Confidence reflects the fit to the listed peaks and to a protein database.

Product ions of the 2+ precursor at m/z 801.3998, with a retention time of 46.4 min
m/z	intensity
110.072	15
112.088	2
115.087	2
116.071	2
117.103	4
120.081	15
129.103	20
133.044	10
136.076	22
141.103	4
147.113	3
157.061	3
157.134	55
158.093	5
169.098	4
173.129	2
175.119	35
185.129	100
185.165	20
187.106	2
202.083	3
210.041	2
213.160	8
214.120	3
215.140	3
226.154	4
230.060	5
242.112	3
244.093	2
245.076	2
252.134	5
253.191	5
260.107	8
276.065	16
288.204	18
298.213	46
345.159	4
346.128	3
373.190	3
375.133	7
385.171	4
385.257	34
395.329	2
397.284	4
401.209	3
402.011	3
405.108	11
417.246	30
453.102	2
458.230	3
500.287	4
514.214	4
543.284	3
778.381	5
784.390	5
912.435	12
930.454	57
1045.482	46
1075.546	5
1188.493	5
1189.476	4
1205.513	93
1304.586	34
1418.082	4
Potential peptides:
* AIIVC(+57.02)DEPATDELR | very strong
Modifications: carbamidomethylation on C5; Monoisotopic mass: 1600.7767 Da; Mass error: +5.2 ppm; Explained intensity: 75%; Bonds covered: 9 of 13; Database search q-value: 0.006; Protein: Glucosamine-6-phosphate deaminase (nagB, A0AA87TEQ3); Protein positions: 235-248; Neutral mass: 1600.785 Da
Peak assignments: {"y1": 175.12, "y2": 288.20, "y3": 417.25, "y7^2": 401.21, "y8": 930.45, "y9": 1045.48, "y10": 1205.51, "y11": 1304.59, "b2": 185.13, "b3": 298.21, "b4": 397.28, "y1-NH3": 158.09, "y7-NH3": 784.39, "y10-NH3": 1188.49, "a2": 157.13, "PA-CO internal": 141.10, "PA internal": 169.10, "IV-CO internal": 185.17, "IV internal": 213.16, "DE internal": 245.08, "VC(+57.02) internal": 260.11, "C(+57.02)D internal": 276.07, "TDE internal": 346.13, "IVC(+57.02) internal": 373.19, "VC(+57.02)D internal": 375.13, "PATD internal": 385.17, "C(+57.02)DE internal": 405.11, "PATDE internal": 514.21, "immonium R-NH3": 112.09, "immonium C(cam)": 133.04}

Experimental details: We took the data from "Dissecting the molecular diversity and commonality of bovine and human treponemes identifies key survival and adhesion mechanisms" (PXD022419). The sample: material: cell pellet. The digestion used trypsin. Source instrument: Q Exactive.